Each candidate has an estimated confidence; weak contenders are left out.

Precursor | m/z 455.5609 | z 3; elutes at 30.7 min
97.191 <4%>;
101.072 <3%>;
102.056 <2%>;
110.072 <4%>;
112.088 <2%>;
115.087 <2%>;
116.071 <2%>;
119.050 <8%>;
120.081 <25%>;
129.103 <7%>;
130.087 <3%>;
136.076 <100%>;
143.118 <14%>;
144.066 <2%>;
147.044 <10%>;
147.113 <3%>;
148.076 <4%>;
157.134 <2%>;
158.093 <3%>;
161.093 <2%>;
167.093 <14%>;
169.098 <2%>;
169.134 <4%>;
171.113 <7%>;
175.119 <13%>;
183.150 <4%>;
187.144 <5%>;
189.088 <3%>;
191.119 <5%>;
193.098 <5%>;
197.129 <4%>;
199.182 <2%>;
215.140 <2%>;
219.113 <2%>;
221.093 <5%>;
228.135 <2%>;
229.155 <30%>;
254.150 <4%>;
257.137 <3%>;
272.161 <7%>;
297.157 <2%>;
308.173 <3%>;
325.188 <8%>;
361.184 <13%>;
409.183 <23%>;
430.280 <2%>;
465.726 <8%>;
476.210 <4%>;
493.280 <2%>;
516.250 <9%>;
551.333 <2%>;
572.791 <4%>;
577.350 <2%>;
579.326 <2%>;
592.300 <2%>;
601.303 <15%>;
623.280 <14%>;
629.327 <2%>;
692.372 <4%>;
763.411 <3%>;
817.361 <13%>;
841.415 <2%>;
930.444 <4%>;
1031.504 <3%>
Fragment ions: imm. Y 136.076, imm. F 120.081, y6++ 409.183, y10++ 601.303, y5 623.280, int. GL-CO 143.118, y1 175.119, y3 361.184, y6 817.361, y8++ 516.250, y7++ 465.726, int. GLT 272.161, int. GL 171.113, int. LT-CO 187.144, a2 193.098, b2 221.093, imm. H 110.072, y4 476.210, int. LT-H2O 197.129, y7 930.444, int. GLT-H2O 254.150, y9++ 572.791, int. LH[+57.0215] 308.173, y1-NH3 158.093, y10-H2O++ 592.300, imm. R-NH3 112.088, imm. E 102.056, int. LT 215.140
Ranked matches:
1. YGLTLH[+57.0215]FDGER - good
Modified residues: carbamidomethylation on H6
Molecular formula: C61H89N17O19
Theoretical neutral mass: 1363.6521 Da
Mass error: +6.4 ppm
Measured neutral mass: 1363.661 Da
Order not fixed by the main ion series: G9-E10

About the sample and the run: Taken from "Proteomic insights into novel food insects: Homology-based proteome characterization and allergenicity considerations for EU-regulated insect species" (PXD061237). The sample: material: dried whole insect powder. Protein digestion was performed with trypsin. These spectra were measured on Q Exactive HF.